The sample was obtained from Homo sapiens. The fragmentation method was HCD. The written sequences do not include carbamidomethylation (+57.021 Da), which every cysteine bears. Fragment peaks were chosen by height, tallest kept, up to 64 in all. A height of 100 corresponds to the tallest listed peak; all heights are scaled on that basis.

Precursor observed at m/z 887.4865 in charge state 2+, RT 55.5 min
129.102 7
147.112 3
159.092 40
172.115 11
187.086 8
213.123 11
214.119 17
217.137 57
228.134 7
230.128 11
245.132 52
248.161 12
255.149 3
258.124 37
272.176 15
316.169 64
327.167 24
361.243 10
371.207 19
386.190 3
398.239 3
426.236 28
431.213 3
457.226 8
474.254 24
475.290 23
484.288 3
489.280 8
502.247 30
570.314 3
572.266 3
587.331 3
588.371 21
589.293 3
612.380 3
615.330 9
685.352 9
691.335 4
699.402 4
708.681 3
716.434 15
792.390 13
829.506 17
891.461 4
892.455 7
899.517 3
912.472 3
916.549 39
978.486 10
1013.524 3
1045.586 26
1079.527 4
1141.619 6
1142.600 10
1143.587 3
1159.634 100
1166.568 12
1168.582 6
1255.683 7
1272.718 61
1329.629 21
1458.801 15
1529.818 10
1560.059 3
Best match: MLAWINESLQLNLTK
Match confidence: 99%
Alternative assignments: nothing close
Mods: none
Formula: C80H132N20O23S
Theoretical neutral mass: 1772.9495 Da
Precursor error: +5.0 ppm
Explained intensity: 75%
Cleavages seen: 13 of 14
Species: Homo sapiens
Observed mass: 1772.958 Da
Order taken from the database: M1-L2
Peaks accounted for:
mz,ion
1159.63,y10
316.17,b3
1272.72,y11
217.14,a2
245.13,b2
159.09,immonium W
916.55,y8
258.12,int. AW
502.25,b4
1045.59,y9
474.25,a4
475.29,y4
588.37,y5
371.21,int. LAW
829.51,y7
716.43,y6
1458.80,y12
248.16,y2
230.13,int. AW-CO
1529.82,y13
361.24,y3
1142.60,y10-NH3
615.33,b5
129.10,y1-H2O
1255.68,y11-NH3
228.13,int. IN
1168.58,b10-H2O
1141.62,y10-H2O
699.40,y6-NH3
147.11,y1
899.52,y8-NH3
484.29,int. LAWI